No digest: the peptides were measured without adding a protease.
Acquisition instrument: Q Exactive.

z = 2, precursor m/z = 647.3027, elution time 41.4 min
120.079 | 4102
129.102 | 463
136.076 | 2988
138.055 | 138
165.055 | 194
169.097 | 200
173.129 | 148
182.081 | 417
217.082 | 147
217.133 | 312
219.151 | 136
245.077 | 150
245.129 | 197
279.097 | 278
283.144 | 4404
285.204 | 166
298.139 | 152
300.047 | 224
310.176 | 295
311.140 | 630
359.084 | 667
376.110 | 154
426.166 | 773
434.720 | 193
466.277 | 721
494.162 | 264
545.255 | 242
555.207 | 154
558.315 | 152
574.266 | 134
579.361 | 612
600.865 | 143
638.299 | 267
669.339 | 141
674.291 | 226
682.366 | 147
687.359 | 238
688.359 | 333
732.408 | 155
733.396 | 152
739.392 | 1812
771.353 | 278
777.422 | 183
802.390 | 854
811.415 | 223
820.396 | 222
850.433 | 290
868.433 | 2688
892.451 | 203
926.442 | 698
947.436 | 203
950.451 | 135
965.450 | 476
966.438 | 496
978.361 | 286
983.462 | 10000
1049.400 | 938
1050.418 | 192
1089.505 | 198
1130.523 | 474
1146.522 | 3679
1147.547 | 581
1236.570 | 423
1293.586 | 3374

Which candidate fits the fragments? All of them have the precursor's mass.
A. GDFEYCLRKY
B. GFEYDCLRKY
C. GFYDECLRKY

Candidate C.

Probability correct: 0.99
Assignments:
182.081  y(1)
310.176  y(2)
466.277  y(3)
579.361  y(4)
682.366  y(5)
811.415  y(6)
926.442  y(7)
1089.505  y(8)
545.255  y(8)^2
1236.570  y(9)
638.299  p-H2O^2
1293.586  p
426.166  FYD internal
555.207  FYDE internal
120.079  imm. F
136.076  imm. Y